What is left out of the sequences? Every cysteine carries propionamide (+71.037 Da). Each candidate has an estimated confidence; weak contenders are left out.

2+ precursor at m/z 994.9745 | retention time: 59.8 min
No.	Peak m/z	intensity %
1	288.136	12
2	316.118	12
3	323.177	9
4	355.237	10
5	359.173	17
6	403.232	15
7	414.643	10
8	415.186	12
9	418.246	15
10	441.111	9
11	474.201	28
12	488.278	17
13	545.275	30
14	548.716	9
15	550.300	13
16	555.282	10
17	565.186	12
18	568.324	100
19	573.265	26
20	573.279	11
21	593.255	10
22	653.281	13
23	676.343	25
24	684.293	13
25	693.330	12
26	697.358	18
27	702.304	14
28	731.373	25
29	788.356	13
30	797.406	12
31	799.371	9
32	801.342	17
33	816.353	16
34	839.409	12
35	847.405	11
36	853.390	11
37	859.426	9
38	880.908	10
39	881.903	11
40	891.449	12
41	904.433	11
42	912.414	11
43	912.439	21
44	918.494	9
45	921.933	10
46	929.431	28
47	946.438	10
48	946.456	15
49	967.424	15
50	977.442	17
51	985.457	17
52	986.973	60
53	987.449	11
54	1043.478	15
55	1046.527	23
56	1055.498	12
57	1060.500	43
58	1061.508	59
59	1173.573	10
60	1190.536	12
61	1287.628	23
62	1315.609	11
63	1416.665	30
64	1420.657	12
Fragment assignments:
- 288.136: b2
- 359.173: b3
- 474.201: b4
- 488.278: y4
- 545.275: a5
- 573.265: b5
- 684.293: b6-H2O
- 702.304: b6
- 731.373: y6
- 788.356: a7
- 816.353: b7
- 859.426: y7
- 912.414: b8-NH3
- 929.431: b8
- 946.456: y8
- 1043.478: b9
- 1060.500: y9
- 1173.573: y10
- 1287.628: y11
- 1416.665: y12
Match: TWADVENLNSQNEAELR, probability 99%
Modifications: none | Calculated monoisotopic mass: 1987.9235 Da | Precursor error: +5.5 ppm | Bond coverage: 11 of 16 | Protein match: Myomegalin (PDE4DIP, Q5VU43) | Position in protein: 72-88 | Precursor neutral mass: 1987.934 Da

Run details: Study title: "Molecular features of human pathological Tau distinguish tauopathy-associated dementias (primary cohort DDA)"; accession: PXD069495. Origin (species): Homo sapiens. The sample: material: cerebral cortex; clinical group: chronic traumatic encephalopathy; extract: sarkosyl-insoluble fraction. Proteins were cut into peptides with trypsin. The spectra were recorded on timsTOF Pro.